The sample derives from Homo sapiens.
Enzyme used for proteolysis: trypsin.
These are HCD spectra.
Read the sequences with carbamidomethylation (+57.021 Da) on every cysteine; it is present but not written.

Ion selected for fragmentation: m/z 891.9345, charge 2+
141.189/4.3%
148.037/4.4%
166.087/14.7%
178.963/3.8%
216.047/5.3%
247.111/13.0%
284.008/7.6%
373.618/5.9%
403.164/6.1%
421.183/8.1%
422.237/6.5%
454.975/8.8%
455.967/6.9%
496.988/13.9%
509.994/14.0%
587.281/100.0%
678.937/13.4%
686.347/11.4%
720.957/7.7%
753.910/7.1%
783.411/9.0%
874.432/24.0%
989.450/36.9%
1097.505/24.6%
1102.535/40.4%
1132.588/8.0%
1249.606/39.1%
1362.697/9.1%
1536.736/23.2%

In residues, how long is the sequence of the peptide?
16 residues.

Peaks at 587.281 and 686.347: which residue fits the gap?
A difference of 99.066 is observed; it matches valine (V), residue mass 99.068.

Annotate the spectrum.
247.11: b2; 403.16: b4-H2O; 421.18: b4; 587.28: y5; 686.35: y6; 874.43: y8; 989.45: y9; 1097.51: b10; 1102.54: y10; 1132.59: b11-CH4SO; 1249.61: y11; 1362.70: y12; 1536.74: y14

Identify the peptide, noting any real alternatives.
{"VM(ox)SSLFLDTSVPGEER": "very high, 99%"}

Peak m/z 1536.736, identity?
m/z 1536.736: y14, the last 14 residues (SSLFLDTSVPGEER), charge 1+.

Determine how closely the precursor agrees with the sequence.
Theory gives m/z 891.9326; the error is then +2.2 ppm.